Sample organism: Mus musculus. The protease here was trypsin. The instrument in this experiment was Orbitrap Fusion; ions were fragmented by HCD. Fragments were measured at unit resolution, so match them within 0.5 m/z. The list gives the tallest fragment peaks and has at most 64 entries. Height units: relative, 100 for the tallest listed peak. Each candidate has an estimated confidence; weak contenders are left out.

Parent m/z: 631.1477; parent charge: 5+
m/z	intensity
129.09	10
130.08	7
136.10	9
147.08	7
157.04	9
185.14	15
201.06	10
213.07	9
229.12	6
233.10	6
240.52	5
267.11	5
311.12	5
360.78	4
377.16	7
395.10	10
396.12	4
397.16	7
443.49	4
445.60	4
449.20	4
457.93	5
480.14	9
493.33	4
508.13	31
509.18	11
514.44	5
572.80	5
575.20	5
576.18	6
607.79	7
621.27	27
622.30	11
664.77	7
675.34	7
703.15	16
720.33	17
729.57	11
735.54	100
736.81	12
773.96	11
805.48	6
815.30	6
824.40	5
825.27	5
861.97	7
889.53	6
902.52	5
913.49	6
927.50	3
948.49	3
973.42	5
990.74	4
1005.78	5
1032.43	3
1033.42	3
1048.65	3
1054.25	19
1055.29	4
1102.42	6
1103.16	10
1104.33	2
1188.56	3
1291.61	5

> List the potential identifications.
HEQILVLDPPSDLKFKGPFTDVVTTNLK
Estimated probability: 0.99
Could also be: none

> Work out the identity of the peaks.
129.09 y1-H2O | 147.08 y1 | 267.11 b2 | 311.12 b5^2 | 360.78 b6^2 | 377.16 b3-H2O | 395.10 b3 | 480.14 a4 | 508.13 b4 | 509.18 b4 M+1 | 576.18 y5 | 621.27 b5 | 622.30 b5 M+1 | 675.34 y6 | 703.15 y19^3 | 720.33 b6 | 729.57 b13^2 or y20-H2O^3 | 735.54 y20^3 | 773.96 y21^3 | 889.53 y8 | 948.49 b8 | 973.42 y9-NH3 | 1054.25 y19^2 | 1291.61 y12

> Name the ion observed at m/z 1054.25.
m/z 1054.25, ion y19^2, the last 19 residues (PSDLKFKGPFTDVVTTNLK), charge 2+.